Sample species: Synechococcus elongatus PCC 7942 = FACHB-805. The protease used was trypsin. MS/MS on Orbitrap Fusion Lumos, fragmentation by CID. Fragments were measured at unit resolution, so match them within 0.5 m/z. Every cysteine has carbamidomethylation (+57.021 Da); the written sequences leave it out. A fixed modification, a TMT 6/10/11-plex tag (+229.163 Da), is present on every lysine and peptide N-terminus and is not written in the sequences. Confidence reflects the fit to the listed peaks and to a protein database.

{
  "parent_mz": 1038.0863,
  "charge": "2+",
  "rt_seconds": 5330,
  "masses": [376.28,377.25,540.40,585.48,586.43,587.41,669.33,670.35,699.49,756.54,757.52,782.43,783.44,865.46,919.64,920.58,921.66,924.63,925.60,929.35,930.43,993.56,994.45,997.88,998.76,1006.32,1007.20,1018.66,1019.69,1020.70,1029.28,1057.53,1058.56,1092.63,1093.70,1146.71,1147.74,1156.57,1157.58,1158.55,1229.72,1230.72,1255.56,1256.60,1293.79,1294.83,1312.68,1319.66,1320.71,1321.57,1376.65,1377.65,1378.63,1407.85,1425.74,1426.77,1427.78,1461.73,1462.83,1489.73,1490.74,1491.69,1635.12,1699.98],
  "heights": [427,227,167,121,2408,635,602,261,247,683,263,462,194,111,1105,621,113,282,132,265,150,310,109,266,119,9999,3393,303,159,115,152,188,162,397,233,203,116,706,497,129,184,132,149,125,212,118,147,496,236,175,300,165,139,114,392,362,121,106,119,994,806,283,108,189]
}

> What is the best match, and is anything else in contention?
FYEIM(ox)QVYGLPLK - 99%

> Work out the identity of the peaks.
376.28: y1 +K | 586.43: y3 +PL | 699.49: y4 +L | 756.54: y5 +G | 919.64: y6 +Y | 1018.66: y7 +V | 1146.71: y8 +Q | 1293.79: y9 +M(ox) | 377.25: b1 +F | 669.33: b3 +YE | 782.43: b4 +I | 929.35: b5 +M(ox) | 1057.53: b6 +Q | 1156.57: b7 +V | 1319.66: b8 +Y | 1376.65: b9 +G | 1489.73: b10 +L | 587.41: y3 isotope | 670.35: b3 isotope | 757.52: y5 isotope | 783.44: b4 isotope | 920.58: y6 isotope | 930.43: b5 isotope | 1019.69: y7 isotope | 1147.74: y8 isotope | 1157.58: b7 isotope | 1294.83: y9 isotope | 1320.71: b8 isotope | 1377.65: b9 isotope | 1490.74: b10 isotope

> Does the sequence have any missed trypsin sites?
Missed cleavages: none.

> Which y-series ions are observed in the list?
y1, y3, y4, y5, y6, y7, y8 and y9.

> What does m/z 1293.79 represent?
The signal at m/z 1293.79 corresponds to y9, namely the last 9 residues (MQVYGLPLK), charge 1+.